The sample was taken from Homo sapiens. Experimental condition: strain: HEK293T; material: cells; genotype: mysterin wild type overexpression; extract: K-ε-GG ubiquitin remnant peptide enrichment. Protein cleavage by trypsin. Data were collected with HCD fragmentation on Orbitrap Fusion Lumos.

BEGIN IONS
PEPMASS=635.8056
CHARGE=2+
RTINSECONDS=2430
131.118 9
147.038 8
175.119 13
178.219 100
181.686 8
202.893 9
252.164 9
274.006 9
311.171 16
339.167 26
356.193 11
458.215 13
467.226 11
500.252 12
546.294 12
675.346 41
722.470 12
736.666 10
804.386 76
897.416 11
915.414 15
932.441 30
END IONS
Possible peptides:
1. (pyro)-QNLQEEK(gg)ER	99%
Modifications: cyclisation to pyroglutamate on the N-terminus and a diglycine remnant of ubiquitin on K7; Theoretical neutral mass: 1269.5949 Da; Mass error: +1.3 ppm; Intensity explained: 58%; Backbone bonds with an ion: 5 of 8; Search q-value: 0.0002; Source protein: FAS-associated factor 2 (FAF2, Q96CS3); Location: 337-345; Neutral mass: 1269.597 Da; Residues whose order the peaks leave open: Q1-L3, K7-E8
Identified fragments:
175.119,y1
311.171,a3
339.167,b3
356.193,int(NLQ)
458.215,y6-NH3^2
467.226,b4
546.294,y3
675.346,y4
804.386,y5
915.414,y6-NH3
932.441,y6